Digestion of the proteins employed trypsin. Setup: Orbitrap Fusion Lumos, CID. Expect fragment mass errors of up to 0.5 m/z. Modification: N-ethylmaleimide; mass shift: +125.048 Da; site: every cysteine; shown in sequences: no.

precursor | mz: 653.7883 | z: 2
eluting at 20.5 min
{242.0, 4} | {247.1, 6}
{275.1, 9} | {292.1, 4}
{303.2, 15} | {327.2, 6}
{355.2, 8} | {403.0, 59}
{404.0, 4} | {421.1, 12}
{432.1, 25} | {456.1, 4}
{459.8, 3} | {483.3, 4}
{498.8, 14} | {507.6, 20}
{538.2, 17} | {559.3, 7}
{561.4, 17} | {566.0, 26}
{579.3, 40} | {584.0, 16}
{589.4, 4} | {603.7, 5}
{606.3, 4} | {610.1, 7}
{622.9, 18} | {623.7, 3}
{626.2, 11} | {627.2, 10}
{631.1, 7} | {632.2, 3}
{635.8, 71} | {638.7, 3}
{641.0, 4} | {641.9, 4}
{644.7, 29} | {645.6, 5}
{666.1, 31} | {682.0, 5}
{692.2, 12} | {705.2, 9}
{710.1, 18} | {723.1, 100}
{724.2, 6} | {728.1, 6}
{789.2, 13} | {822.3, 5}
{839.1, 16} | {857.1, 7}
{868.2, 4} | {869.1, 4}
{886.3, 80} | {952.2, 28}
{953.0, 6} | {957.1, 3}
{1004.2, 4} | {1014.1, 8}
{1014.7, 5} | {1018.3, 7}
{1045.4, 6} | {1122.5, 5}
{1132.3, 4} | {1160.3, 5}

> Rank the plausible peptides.
EYQYGSFEQR (almost certain)

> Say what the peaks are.
723.1 (y6); 886.3 (y7); 403.0 (b3-H2O); 579.3 (y4); 666.1 (y5); 644.7 (precursor-H2O^2+); 566.0 (b4-H2O); 432.1 (y3); 507.6 (y8^2+); 710.1 (b6-H2O); 622.9 (b5-H2O); 584.0 (b4); 303.2 (y2); 498.8 (y8-H2O^2+); 421.1 (b3); 275.1 (b2-H2O); 705.2 (y6-H2O); 724.2 (y6 M+1); 728.1 (b6); 1160.3 (y9-NH3); 1004.2 (b8); 868.2 (y7-H2O); 641.0 (b5); 1132.3 (b9)

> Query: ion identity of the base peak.
m/z 723.1 = y6; the last 6 residues (GSFEQR), charge 1+.

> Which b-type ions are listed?
b3, b4, b5, b6, b8 and b9.

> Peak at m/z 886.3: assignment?
Identity of m/z 886.3: y7 - the last 7 residues (YGSFEQR), charge 1+.